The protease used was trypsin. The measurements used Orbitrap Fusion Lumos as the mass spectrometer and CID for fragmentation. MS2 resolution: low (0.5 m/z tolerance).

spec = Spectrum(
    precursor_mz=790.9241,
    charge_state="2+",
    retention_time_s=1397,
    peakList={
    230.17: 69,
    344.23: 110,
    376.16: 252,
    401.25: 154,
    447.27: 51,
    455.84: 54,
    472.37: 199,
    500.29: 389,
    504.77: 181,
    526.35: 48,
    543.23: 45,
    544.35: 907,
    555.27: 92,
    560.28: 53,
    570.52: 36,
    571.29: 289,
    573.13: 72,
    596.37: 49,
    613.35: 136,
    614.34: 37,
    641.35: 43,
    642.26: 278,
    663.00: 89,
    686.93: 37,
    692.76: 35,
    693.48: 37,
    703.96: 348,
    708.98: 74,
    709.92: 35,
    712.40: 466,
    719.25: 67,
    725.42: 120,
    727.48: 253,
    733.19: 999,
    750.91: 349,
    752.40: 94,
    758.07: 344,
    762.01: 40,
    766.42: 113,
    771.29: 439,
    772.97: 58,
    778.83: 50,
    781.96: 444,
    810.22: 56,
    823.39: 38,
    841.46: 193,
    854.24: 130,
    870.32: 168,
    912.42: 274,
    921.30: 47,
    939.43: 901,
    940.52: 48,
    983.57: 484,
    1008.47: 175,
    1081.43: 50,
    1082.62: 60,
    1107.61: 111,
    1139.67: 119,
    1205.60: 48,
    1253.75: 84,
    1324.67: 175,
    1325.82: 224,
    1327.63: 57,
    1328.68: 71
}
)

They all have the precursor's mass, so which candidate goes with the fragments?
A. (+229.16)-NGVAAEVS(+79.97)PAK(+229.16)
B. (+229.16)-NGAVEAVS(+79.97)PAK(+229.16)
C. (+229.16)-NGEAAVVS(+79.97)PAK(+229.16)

Choose A, (+229.16)-NGVAAEVS(+79.97)PAK(+229.16).

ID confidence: firm, 99%
Fragment ions: b1+ (344.23) | y1+ (376.16) | b2+ (401.25) | y2+ (447.27) | a3+ (472.37) | b3+ (500.29) | y3-H2O+ (526.35) | a4+ (543.23) | y3+ (544.35) | y10-H3PO4++ (570.52) | b4+ (571.29) | y4-H3PO4+ (613.35) | b5+ (642.26) | y5-H3PO4+ (712.40) | b6+ (771.29) | precursor-H2O++ (781.96) | y5+ (810.22) | y6-H3PO4+ (841.46) | b7+ (870.32) | y7-H3PO4+ (912.42) | y6-H2O+ (921.30) | y6+ (939.43) | y6+ isotope (940.52) | y8-H3PO4+ (983.57) | y8+ (1081.43) | y9-H3PO4+ (1082.62) | b10-H3PO4+ (1107.61) | y10-H3PO4+ (1139.67) | b10+ (1205.60)